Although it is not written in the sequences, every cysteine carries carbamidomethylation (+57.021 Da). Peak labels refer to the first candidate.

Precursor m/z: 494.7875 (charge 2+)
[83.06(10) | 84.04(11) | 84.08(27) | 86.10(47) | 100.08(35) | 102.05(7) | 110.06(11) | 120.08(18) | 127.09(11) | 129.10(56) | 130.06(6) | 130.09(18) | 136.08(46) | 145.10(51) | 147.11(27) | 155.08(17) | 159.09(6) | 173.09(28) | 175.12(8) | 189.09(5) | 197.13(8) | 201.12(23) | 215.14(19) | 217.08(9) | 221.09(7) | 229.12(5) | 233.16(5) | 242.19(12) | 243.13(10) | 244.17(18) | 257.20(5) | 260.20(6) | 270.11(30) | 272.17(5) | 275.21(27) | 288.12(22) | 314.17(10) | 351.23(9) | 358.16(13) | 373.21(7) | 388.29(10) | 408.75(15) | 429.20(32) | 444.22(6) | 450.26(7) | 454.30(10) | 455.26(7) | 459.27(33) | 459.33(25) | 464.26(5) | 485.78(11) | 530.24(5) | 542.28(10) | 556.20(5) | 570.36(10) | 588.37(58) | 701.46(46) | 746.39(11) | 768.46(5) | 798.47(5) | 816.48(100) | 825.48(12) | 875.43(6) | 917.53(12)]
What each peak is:
588.37	y5
129.10	y1-H2O
86.10	immonium L/I
701.46	y6
459.27	y8²⁺
270.11	b3-H2O
147.11	y1
84.08	immonium K-NH3
275.21	y2
459.33	y4
288.12	b3
130.09	y1-NH3
917.53	y8
84.04	immonium E-H2O
485.78	precursor-H2O²⁺
314.17	int. IEA
388.29	y3
570.36	y5-H2O
351.23	y6²⁺
450.26	y8-H2O²⁺
102.05	immonium E
530.24	b5
257.20	y2-H2O
Call: ASEIEALKK (confidence 99%)
Modified residues: none | Bonds covered: 7 of 8 | Source protein: WEB family protein (KIW84_020173, A0A9D4Y8Y1) | Residues: 595-603 | Species: Pisum sativum | Neutral mass: 987.560 Da | Order taken from the database: S2-E3

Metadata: The sample is from Lathyrus oleraceus. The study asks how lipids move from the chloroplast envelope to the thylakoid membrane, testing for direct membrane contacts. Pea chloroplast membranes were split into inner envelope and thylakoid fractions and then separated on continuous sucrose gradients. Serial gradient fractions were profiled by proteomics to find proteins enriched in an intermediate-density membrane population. Sample details: material: chloroplast membrane fraction; extract: sucrose gradient membrane fraction, in-gel tryptic digest. The proteins underwent trypsin digestion. The instrument in this experiment was Orbitrap Eclipse.